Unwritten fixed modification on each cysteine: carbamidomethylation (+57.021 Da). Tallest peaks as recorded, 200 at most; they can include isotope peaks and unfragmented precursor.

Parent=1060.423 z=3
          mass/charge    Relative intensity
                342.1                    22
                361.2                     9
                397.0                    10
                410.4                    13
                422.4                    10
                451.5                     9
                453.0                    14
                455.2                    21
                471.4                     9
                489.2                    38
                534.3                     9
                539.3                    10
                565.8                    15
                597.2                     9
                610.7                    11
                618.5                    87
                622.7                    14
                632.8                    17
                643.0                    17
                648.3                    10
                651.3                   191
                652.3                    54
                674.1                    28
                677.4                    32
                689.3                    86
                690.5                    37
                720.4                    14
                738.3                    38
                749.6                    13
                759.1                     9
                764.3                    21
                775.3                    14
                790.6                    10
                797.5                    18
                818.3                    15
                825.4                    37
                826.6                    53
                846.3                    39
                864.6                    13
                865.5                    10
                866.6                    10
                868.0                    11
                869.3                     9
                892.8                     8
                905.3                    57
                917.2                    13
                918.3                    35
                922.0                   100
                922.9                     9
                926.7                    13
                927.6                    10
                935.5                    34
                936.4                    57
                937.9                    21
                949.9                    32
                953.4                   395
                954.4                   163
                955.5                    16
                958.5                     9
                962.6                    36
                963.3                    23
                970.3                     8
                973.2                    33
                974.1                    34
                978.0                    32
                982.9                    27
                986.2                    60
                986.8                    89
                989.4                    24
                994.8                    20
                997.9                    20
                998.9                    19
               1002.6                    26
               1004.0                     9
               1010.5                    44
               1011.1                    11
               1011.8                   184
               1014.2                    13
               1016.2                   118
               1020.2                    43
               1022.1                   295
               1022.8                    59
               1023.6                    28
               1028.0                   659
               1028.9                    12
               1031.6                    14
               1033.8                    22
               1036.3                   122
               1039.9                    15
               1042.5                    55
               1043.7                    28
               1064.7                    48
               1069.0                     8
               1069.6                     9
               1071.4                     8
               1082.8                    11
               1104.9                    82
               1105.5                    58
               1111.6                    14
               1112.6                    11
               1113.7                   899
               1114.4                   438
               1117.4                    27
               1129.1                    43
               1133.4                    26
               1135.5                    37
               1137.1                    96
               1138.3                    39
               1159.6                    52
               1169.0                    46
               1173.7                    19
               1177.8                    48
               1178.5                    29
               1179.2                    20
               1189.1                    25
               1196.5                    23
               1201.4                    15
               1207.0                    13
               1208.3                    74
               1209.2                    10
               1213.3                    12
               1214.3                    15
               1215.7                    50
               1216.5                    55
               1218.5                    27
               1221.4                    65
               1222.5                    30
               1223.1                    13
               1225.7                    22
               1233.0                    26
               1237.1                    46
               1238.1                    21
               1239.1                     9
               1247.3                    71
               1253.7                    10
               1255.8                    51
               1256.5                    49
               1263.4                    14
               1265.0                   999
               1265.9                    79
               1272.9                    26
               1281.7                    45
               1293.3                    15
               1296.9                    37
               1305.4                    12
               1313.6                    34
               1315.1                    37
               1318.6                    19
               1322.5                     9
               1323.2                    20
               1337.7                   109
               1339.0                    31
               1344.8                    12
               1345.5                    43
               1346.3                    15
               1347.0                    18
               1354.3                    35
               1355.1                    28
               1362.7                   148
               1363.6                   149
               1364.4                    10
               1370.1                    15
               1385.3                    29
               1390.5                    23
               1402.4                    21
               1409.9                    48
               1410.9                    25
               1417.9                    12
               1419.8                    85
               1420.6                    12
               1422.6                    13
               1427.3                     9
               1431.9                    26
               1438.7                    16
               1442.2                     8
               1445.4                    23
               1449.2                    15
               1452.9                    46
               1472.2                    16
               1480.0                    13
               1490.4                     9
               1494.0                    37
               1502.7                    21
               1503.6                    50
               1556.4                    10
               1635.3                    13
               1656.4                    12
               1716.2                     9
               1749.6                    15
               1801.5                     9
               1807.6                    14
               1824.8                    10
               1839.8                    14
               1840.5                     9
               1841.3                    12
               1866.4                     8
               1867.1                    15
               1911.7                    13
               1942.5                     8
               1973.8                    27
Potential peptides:
1. LVELPVSSQPSAEDS(ph)DT(ph)EDDSEAEQGER (fairly high, 85%)
2. LVELPVSSQPSAEDS(ph)DTEDDS(ph)EAEQGER (very low, 10%)
The fragments leave the site open.
Modifications: phosphorylation on S15 and phosphorylation on T17 | Calculated mass: 3178.2388 Da | Bonds covered: 15 of 27 | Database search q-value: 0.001 | Measured neutral mass: 3178.247 Da | Order not fixed by the main ion series: L1-E3, P5-V6, P10-S11, D14-D16, T17-E18, S21-E22, Q25-R28
Identified fragments (first sequence): 489.2 y4, 618.5 y5, 689.3 y6, 905.3 y8, 1135.5 y10, 1445.4 y12, 922.0 y15²⁺, 986.8 y16²⁺, 1022.1 y17²⁺, 1113.7 y19²⁺, 1177.8 y20²⁺, 1221.4 y21²⁺, 1265.0 y22²⁺, 1362.7 y24²⁺, 1419.8 y25²⁺, 342.1 b3, 455.2 b4, 651.3 b6, 738.3 b7, 825.4 b8, 953.4 b9, 1337.7 b13, 1117.4 y10-H2O, 1016.2 y18-H3PO4²⁺, 1104.9 y19-H2O²⁺, 935.5 b9-H2O, 974.1 b18-H3PO4²⁺, 1296.9 b24-H3PO4²⁺, 1028.0 parent-H3PO4³⁺, 652.3 b6 M+1, 690.5 y6 M+1, 954.4 b9 M+1

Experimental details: Sampled organism(s): Mus musculus. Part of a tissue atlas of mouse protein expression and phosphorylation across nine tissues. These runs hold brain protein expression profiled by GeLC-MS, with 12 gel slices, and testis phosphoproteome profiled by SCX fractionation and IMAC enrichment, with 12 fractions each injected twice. Sample details: run type: fraction series; material: testis; extract: phosphopeptides, SCX-IMAC enrichment; fraction: 2. Protease used: trypsin. Peptides were fragmented with CID and the spectra were recorded on LTQ Orbitrap. Fragment masses are of low resolution, good to about 0.5 m/z.